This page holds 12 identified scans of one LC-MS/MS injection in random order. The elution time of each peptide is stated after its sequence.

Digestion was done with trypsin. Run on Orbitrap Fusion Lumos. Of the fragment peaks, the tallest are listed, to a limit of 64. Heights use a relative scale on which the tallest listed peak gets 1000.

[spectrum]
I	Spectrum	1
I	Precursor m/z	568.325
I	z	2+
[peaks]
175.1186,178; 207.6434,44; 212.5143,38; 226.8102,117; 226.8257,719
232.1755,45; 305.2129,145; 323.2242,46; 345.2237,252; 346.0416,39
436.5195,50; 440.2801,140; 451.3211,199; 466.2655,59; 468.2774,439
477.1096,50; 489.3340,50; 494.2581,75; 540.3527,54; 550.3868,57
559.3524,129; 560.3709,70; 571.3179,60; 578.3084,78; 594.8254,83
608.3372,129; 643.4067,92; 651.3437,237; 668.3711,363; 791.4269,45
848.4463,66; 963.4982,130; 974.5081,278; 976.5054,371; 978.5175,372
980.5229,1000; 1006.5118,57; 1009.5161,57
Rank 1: (+304.21)-YPPEGIR
Estimated confidence: 0.98
Peak identities: b1 (468.2774), y6 (668.3711), y3 (345.2237), y6-NH3 (651.3437), y1 (175.1186), tag ion (305.2129), a1 (440.2801), internal PPEGI (494.2581), b5 (848.4463), y5 (571.3179), b4 (791.4269)
Eluted at 46.6 min

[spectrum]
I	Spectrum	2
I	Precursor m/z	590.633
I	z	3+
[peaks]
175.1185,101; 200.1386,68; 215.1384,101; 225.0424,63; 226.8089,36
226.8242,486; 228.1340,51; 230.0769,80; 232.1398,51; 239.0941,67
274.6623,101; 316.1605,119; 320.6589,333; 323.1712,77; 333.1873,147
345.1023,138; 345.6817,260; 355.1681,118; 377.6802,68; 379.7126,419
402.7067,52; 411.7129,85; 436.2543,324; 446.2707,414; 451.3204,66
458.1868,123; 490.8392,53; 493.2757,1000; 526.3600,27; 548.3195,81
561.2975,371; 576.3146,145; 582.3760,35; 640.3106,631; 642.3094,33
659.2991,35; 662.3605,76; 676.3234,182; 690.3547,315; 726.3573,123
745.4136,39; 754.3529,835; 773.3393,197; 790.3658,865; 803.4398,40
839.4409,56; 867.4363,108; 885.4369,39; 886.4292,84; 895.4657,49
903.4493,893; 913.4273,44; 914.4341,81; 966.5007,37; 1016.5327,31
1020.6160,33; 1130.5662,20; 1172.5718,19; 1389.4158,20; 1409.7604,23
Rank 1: (+304.21)-MGM(+15.99)NIINDDITGR
Estimated confidence: 0.99
Peak identities: b2 (493.2757), y8 (903.4493), y7 (790.3658), b4 (754.3529), b3 (640.3106), y4 (446.2707), y5 (561.2975), b1 (436.2543), b4-CH4SO (690.3547), y7-NH3 (773.3393), y6 (676.3234), y3 (333.1873), b3-CH4SO (576.3146), internal NDD (345.1023), internal INDD (458.1868), a4 (726.3573), y3-NH3 (316.1605), b5 (867.4363), internal IT (215.1384), y1 (175.1185), y8-NH3 (886.4292), internal ND (230.0769), internal NI-CO (200.1386), a5 (839.4409), y2 (232.1398), internal NI (228.1340), b5-CH4SO (803.4398), y8-H2O (885.4369), y6-NH3 (659.2991), y9 (1016.5327)
Eluted at 63.6 min

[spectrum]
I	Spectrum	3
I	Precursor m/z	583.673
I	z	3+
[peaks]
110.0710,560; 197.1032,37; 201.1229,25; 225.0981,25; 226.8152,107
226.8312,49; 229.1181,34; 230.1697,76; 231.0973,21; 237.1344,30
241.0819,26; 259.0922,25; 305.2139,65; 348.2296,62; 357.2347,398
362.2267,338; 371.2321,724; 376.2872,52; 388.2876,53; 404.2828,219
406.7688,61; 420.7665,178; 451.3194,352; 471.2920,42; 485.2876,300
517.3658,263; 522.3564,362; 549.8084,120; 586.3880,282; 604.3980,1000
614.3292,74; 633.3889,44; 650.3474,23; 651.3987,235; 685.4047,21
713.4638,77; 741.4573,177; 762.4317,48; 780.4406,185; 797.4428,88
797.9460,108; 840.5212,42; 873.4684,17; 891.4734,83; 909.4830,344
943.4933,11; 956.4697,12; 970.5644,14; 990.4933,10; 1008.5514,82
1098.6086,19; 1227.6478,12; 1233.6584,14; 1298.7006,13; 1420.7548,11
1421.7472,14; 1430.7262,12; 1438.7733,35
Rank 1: (+304.21)-VISHVEEEAK(+304.21)
Estimated confidence: 0.99
Peak identities: b3 (604.3980), b4++ (371.2321), H immonium (110.0710), y2 (522.3564), y1 (451.3194), y5 (909.4830), b4-H2O++ (362.2267), b6++ (485.2876), b3-H2O (586.3880), b2 (517.3658), y3 (651.3987), b1 (404.2828), y4 (780.4406), b5++ (420.7665), b4 (741.4573), b7++ (549.8084), y5-H2O (891.4734), y6 (1008.5514), a4 (713.4638), b8++ (614.3292), tag ion (305.2139), a1 (376.2872), y4-H2O (762.4317), y3-H2O (633.3889), b5 (840.5212), internal SH-CO (197.1032), internal VE (229.1181), internal HV (237.1344), internal EE-H2O (241.0819), internal EE (259.0922), internal IS (201.1229), internal SH (225.0981), internal EE-CO (231.0973), b7 (1098.6086), b9 (1298.7006), b8 (1227.6478)
Eluted at 53.2 min

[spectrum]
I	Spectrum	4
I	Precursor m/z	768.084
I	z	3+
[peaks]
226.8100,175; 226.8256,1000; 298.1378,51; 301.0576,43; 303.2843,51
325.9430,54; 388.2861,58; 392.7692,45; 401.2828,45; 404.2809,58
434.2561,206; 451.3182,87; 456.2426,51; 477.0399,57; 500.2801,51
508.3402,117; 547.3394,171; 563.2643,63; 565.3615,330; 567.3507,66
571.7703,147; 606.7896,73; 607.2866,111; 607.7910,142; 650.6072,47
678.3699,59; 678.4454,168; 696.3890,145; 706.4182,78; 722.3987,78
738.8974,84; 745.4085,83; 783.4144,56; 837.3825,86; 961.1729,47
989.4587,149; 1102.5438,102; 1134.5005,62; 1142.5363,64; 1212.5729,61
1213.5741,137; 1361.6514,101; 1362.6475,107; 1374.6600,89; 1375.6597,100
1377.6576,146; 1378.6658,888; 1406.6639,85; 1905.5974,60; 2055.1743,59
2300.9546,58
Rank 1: (+304.21)-VYESQDDAVEAILGGK(+304.21)
Estimated confidence: 0.99
Peak identities: y3 (565.3615), y4 (678.4454), b3 (696.3890), y2 (508.3402), y1 (451.3182), b2 (567.3507), b8 (1212.5729), b3-H2O (678.3699), b1 (404.2809), b4 (783.4144)
Eluted at 83.9 min

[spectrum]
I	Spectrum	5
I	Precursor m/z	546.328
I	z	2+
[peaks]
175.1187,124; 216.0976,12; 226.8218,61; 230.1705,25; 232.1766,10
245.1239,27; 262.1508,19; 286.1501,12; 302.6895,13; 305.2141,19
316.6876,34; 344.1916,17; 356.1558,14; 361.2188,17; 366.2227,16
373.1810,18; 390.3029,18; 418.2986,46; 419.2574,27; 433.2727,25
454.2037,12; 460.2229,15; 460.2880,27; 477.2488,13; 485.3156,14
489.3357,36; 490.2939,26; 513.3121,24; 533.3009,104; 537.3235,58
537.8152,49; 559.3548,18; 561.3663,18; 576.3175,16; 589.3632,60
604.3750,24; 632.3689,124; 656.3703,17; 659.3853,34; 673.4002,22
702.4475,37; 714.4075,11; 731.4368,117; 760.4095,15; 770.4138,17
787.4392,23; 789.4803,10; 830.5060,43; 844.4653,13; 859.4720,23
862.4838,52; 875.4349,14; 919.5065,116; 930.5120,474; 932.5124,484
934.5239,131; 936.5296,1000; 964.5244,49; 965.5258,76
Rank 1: (+304.21)-NNVVVSR
Estimated confidence: 0.99
Peak identities: b3 (632.3689), y1 (175.1187), b4 (731.4368), b2 (533.3009), prec-H2O++ (537.3235), prec-NH3++ (537.8152), b5 (830.5060), y4 (460.2880), b1 (419.2574), y2-NH3 (245.1239), a3 (604.3750), y6 (673.4002), tag ion (305.2141), y2 (262.1508), y5 (559.3548), y6-NH3 (656.3703), y3-NH3 (344.1916), y3 (361.2188), b4-NH3 (714.4075)
Eluted at 34.2 min

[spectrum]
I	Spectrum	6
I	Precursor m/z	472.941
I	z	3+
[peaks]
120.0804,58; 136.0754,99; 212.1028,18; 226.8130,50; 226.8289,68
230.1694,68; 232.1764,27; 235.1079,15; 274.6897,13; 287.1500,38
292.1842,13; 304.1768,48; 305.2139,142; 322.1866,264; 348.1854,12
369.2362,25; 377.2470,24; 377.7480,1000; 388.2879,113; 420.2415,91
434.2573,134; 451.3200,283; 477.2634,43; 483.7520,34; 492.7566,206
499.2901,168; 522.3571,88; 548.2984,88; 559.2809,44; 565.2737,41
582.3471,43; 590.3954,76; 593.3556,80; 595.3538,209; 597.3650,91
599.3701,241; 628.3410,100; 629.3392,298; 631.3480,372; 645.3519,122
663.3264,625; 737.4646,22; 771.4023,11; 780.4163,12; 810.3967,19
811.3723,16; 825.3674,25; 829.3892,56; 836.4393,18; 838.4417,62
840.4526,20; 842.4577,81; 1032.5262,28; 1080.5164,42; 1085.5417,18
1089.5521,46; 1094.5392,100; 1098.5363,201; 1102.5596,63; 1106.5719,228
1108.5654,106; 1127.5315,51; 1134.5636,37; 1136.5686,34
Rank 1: (+304.21)-DGADFRK(+304.21)
Estimated confidence: 0.98
Peak identities: y3++ (377.7480), b4 (663.3264), y1 (451.3200), y6++ (499.2901), tag ion (305.2139), b1 (420.2415), b3 (548.2984), y2-NH3 (590.3954), F immonium (120.0804), b2 (477.2634), b6++ (483.7520), y3-NH3++ (369.2362), y3-NH3 (737.4646), b5 (810.3967)
Eluted at 42.1 min

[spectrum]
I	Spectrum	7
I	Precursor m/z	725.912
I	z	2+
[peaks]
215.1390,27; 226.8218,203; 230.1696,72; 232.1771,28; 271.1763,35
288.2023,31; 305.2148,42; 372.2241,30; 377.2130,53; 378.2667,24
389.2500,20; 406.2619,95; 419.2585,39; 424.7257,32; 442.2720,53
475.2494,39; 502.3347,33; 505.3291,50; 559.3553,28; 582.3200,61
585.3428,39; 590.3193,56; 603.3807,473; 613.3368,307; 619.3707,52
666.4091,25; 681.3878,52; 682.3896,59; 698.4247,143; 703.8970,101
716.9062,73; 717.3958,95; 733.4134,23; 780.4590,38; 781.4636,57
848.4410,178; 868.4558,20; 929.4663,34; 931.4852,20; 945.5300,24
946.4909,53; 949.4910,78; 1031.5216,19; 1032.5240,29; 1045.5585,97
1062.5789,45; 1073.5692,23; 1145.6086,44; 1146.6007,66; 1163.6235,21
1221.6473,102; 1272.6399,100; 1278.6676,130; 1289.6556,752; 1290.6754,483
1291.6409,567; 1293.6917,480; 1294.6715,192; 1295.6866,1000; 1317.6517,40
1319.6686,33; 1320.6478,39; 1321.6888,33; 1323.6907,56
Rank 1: (+304.21)-TVNNDTLTIR
Estimated confidence: 0.99
Peak identities: y5 (603.3807), b5 (848.4410), y9 (1045.5585), b1 (406.2619), prec-NH3++ (717.3958), b6 (949.4910), prec-H2O++ (716.9062), b8-NH3 (1146.6007), y8 (946.4909), b3 (619.3707), b2 (505.3291), b7 (1062.5789), b8-H2O (1145.6086), tag ion (305.2148), y2-NH3 (271.1763), y8-NH3 (929.4663), y4 (502.3347), y2 (288.2023), y3-NH3 (372.2241), a1 (378.2667), b4 (733.4134), b8 (1163.6235), y3 (389.2500), b6-H2O (931.4852)
Eluted at 51.5 min

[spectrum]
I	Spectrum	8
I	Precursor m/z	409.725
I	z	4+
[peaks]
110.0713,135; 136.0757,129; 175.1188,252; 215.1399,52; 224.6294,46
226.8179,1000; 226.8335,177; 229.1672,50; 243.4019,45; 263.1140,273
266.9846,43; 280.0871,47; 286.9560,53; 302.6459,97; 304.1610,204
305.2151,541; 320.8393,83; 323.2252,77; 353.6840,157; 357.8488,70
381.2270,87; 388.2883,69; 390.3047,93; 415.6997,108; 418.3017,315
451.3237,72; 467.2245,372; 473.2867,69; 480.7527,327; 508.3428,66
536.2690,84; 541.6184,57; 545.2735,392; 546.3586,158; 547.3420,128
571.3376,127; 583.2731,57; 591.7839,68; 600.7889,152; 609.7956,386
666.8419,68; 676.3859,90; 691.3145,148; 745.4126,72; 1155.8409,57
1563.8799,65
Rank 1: (+304.21)-LEELRSHYER
Estimated confidence: 0.99
Peak identities: tag ion (305.2151), y8++ (545.2735), y9++ (609.7956), y3 (467.2245), y7++ (480.7527), b1 (418.3017), y1 (175.1188), y2 (304.1610), y9-H2O++ (600.7889), y5 (691.3145), H immonium (110.0713), Y immonium (136.0757), b2 (547.3420), y6-NH3++ (415.6997), y4++ (302.6459), a1 (390.3047), b3 (676.3859), y8-H2O++ (536.2690), y7+++ (320.8393), b5++ (473.2867)
Eluted at 48.1 min

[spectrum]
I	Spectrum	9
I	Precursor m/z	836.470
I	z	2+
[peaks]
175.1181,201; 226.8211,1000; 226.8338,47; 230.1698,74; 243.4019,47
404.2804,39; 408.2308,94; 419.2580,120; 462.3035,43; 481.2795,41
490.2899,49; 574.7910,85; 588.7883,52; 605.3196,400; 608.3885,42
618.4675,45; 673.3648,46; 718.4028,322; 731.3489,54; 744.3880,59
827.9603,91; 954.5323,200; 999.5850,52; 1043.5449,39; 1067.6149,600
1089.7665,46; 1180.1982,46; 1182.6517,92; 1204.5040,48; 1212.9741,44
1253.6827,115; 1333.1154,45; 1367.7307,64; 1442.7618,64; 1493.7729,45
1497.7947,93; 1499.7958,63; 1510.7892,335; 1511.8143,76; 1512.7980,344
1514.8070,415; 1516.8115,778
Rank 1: (+304.21)-NADLPLAQAAIDR
Estimated confidence: 0.99
Peak identities: y10 (1067.6149), b3 (605.3196), b4 (718.4028), y1 (175.1181), y9 (954.5323), b1 (419.2580), y12 (1253.6827), b12 (1497.7947), y11 (1182.6517), prec-NH3++ (827.9603), y7 (744.3880), b7 (999.5850), b2 (490.2899), y6 (673.3648), a2 (462.3035)
Eluted at 68.1 min

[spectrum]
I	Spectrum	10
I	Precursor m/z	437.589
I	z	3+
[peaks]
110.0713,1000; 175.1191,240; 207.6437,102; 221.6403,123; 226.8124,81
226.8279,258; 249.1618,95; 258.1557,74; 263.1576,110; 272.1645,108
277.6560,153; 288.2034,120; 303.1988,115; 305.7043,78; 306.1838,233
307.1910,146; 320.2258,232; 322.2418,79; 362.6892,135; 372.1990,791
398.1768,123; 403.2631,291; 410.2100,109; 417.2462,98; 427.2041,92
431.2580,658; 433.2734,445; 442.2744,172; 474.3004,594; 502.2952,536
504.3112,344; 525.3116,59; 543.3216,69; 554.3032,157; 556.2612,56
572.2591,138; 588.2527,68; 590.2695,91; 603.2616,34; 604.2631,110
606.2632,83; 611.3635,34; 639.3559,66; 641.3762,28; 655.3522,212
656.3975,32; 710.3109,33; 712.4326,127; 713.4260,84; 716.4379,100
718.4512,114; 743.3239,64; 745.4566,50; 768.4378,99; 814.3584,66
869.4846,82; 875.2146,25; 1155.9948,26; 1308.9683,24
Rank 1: (+304.21)-HTLTHEIR
Estimated confidence: 0.99
Peak identities: H immonium (110.0713), y1 (175.1191), y5 (655.3522), b1 (442.2744), y4 (554.3032), y4++ (277.6560), b1++ (221.6403), y2 (288.2034), b2-H2O++ (263.1576), b2++ (272.1645), y6 (768.4378), y3 (417.2462), y7 (869.4846), b2 (543.3216), b2-H2O (525.3116)
Eluted at 28.9 min

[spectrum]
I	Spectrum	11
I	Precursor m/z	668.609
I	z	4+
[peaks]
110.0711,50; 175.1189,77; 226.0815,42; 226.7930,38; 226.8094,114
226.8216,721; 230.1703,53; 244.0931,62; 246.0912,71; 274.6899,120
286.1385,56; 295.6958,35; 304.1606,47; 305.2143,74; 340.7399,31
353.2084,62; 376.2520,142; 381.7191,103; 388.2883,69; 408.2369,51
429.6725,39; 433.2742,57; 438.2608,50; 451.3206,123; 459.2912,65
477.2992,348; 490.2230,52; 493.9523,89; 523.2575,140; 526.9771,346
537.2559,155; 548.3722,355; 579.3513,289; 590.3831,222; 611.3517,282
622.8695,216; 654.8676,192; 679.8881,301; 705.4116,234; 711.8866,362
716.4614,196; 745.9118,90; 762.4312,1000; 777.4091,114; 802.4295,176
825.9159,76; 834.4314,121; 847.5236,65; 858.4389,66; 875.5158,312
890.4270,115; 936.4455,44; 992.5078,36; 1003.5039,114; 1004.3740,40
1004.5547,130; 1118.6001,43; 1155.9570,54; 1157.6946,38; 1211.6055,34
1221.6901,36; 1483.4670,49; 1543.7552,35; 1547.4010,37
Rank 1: (+304.21)-ATIDGLENMNSPEM(+15.99)VAAK(+304.21)R
Estimated confidence: 0.99
Peak identities: b5 (762.4312), y3+++ (226.8216), y10++ (711.8866), b2 (477.2992), b6 (875.5158), y10-CH4SO++ (679.8881), y8-CH4SO++ (579.3513), y8++ (611.3517), b4 (705.4116), b3 (590.3831), y9-CH4SO++ (622.8695), y9++ (654.8676), y12-CH4SO++ (802.4295), b1 (376.2520), b7 (1004.5547), y12++ (834.4314), y11++ (777.4091), y1 (175.1189), y12-NH3++ (825.9159), tag ion (305.2143), internal NM (246.0912), b2-H2O (459.2912), a6 (847.5236), internal EN (244.0931), internal IDG (286.1385), b8 (1118.6001), internal EN-H2O (226.0815), y8-CH4SO (1157.6946), y8 (1221.6901)
Eluted at 63.5 min

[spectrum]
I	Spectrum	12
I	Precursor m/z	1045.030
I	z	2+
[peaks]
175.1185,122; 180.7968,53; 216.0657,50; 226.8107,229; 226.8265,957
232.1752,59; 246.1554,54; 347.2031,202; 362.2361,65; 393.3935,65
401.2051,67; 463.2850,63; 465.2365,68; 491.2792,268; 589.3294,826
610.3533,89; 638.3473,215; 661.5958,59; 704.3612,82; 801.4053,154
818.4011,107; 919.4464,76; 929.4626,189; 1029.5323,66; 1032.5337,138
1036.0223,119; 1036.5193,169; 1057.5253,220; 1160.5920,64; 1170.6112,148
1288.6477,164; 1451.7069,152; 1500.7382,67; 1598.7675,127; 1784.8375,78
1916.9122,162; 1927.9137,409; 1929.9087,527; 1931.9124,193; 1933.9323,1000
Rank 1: (+304.21)-GEFYQQLTNDLETAR
Estimated confidence: 0.99
Peak identities: y5 (589.3294), b2 (491.2792), b6 (1057.5253), b3 (638.3473), y3 (347.2031), b5 (929.4626), prec-NH3++ (1036.5193), y11 (1288.6477), b4 (801.4053), y12 (1451.7069), b7 (1170.6112), y9 (1032.5337), y13 (1598.7675), y1 (175.1185), prec-H2O++ (1036.0223), y7 (818.4011), a3 (610.3533), y6 (704.3612), y8 (919.4464), b10 (1500.7382), a6 (1029.5323), b1 (362.2361), y10 (1160.5920), a2 (463.2850), y2 (246.1554)
Eluted at 82.0 min